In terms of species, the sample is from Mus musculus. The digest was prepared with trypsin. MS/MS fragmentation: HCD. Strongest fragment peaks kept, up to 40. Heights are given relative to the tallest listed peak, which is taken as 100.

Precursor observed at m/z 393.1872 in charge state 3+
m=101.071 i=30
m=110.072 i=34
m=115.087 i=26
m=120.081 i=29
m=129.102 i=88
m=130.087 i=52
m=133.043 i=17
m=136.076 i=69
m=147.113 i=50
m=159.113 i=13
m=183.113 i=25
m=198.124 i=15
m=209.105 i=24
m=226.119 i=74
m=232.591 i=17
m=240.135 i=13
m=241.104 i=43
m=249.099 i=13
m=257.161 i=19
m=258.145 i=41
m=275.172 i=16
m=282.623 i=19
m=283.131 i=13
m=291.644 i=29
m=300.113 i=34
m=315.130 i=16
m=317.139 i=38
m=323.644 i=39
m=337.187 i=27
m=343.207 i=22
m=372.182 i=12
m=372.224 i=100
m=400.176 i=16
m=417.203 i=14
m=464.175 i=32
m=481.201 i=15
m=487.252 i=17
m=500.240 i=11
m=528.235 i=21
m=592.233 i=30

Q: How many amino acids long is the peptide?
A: Peptide length = 9 residues.

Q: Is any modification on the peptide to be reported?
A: The answer is yes: carbamidomethylation on C1 and oxidation on M3.

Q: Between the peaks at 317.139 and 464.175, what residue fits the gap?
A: The match is methionine (M) with oxidation: gap 147.036, residue mass 147.035.

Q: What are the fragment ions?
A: immonium Q (101.071), y1-H2O (129.102), y1-NH3 (130.087), a1 (133.043), y1 (147.113), b3(2+) (232.591), y2-H2O (257.161), y2-NH3 (258.145), y2 (275.172), b2-NH3 (300.113), b2 (317.139), y3 (372.224), b3-CH4SO (400.176), b3 (464.175), y4 (487.252), b4-CH4SO (528.235), b4 (592.233)

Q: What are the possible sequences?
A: C(cam)RM(ox)QVDPQK, 99%

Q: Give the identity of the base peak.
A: m/z 372.224 represents y3, namely the last 3 residues (PQK), charge 1+.

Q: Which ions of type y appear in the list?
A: y1, y2, y3 and y4.